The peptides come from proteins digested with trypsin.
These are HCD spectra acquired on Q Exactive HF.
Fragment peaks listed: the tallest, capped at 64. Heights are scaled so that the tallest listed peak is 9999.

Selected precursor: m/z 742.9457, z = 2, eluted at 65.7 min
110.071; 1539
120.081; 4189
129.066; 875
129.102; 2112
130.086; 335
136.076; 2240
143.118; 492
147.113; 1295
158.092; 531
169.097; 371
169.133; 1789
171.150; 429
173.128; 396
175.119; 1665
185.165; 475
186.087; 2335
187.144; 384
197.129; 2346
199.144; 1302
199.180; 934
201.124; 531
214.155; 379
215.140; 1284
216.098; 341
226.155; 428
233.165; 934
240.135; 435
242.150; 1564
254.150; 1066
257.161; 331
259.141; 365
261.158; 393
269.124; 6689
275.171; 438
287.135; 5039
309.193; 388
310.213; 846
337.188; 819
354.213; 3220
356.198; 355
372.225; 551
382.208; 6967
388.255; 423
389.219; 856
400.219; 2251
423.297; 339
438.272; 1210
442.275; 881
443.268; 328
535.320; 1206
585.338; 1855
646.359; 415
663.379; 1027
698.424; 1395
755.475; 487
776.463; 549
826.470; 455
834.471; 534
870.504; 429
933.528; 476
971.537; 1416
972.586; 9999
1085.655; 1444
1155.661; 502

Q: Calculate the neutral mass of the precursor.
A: Multiplying (m/z − 1.00728) by 2 gives a neutral mass of 1483.877 Da.

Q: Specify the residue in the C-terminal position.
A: Lysine, written K.

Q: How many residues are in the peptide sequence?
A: Number of residues: 13.

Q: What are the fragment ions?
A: immonium F at 120.081, b1 at 129.066, y1-H2O at 129.102, y1-NH3 at 130.086, y1 at 147.113, a2 at 158.092, int. PV-CO at 169.133, b2 at 186.087, int. TL-CO at 187.144, int. PV at 197.129, int. IQ-CO at 214.155, int. TL at 215.140, int. FL-CO at 233.165, int. IQ at 242.150, y2-H2O at 257.161, a3 at 259.141, int. FL at 261.158, b3-H2O at 269.124, y2 at 275.171, b3 at 287.135, int. LPV at 310.213, a4 at 372.225, b4-H2O at 382.208, y3 at 388.255, int. IQF at 389.219, b4 at 400.219, int. LLPV at 423.297, y7++ at 438.272, y4 at 535.320, int. PVIQF at 585.338, y5-NH3 at 646.359, y5 at 663.379, int. PVIQFL at 698.424, y6 at 776.463, b9-NH3 at 933.528, y8 at 972.586, y9 at 1085.655

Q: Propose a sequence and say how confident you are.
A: (+57.02)-AGTLLPVIQFLQK
Match probability: 85%

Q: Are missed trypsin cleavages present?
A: No missed cleavages.

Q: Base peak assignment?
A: m/z 972.586 is y8: the last 8 residues (PVIQFLQK), charge 1+.